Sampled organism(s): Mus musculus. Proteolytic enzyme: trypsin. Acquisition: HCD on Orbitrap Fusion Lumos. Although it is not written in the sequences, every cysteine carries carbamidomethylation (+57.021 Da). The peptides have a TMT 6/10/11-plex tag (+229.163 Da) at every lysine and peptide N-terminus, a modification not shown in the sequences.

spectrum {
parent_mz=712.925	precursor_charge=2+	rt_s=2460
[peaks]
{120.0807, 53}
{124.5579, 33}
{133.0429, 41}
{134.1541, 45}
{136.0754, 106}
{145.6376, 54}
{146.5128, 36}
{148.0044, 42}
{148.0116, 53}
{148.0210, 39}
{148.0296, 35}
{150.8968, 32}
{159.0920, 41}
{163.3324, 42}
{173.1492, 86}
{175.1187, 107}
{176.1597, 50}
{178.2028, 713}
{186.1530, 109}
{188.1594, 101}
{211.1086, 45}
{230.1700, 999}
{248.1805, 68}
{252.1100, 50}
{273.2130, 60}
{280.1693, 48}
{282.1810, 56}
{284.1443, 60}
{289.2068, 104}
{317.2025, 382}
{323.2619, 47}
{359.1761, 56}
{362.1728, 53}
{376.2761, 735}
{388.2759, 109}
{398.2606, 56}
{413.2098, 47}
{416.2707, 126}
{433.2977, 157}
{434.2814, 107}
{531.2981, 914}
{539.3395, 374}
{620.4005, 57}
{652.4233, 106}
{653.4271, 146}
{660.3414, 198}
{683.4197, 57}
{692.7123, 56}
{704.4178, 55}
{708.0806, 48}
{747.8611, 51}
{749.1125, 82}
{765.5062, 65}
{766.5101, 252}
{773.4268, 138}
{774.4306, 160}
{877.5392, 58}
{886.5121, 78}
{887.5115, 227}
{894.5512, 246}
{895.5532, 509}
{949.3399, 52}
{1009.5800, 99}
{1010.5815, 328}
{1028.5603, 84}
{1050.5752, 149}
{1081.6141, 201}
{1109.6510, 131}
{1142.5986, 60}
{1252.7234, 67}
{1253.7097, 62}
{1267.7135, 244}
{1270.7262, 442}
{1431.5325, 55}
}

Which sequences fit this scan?
SVN[+0.9840]ELIYK (confidence 0.99)

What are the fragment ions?
136.0754	immonium Y
230.1700	whole tag
289.2068	a1
317.2025	b1
376.2761	y1
388.2759	a2
398.2606	b2-H2O
416.2707	b2
531.2981	b3
539.3395	y2
652.4233	y3
660.3414	b4
704.4178	p-NH3^2
765.5062	y4
773.4268	b5
886.5121	b6
894.5512	y5
1009.5800	y6

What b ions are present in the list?
b1, b2, b3, b4, b5 and b6.